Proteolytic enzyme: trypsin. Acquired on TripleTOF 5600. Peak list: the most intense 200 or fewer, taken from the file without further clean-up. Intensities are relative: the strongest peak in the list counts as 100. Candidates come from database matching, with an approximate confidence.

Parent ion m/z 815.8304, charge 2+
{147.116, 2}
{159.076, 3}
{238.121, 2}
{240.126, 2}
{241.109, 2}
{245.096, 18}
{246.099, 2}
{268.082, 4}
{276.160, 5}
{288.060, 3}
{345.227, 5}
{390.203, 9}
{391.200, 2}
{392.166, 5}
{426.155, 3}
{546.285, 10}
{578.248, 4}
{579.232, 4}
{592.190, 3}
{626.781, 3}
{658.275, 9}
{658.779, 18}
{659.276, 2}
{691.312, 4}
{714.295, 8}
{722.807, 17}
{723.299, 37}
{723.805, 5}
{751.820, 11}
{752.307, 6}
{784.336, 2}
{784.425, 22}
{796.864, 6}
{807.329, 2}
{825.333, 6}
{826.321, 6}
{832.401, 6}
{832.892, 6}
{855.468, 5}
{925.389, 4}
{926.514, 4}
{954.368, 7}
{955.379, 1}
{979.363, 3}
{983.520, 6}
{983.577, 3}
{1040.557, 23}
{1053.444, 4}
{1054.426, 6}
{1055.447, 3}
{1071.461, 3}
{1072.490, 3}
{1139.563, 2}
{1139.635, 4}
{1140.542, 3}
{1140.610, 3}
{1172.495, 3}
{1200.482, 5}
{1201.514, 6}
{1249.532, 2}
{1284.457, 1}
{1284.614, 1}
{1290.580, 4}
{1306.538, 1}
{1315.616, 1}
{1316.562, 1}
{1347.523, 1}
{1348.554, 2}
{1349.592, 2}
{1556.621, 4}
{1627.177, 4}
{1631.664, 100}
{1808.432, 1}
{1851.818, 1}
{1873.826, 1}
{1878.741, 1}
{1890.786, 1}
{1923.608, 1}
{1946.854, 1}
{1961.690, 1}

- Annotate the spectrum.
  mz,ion
147.116,y1
276.160,y2
390.203,y3
546.285,y5
954.368,y6
1053.444,y7
1200.482,y8
1347.523,y9
722.807,y10 2+
714.295,y10-NH3 2+
159.076,a2
807.329,precursor-NH3 2+
955.379,y6 isotope

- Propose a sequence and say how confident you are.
  DAPM(+15.99)FVC(+305.07)GVNEK, 0.90

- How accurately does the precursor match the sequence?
  Referenced to the computed m/z of 815.8309, the error is -0.7 ppm.

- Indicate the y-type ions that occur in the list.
  y1, y2, y3, y5, y6, y7, y8, y9 and y10.

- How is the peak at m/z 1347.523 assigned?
  Ion: y9. m/z: 1347.523. Corresponds to the last 9 residues (MFVCGVNEK), charge 1+.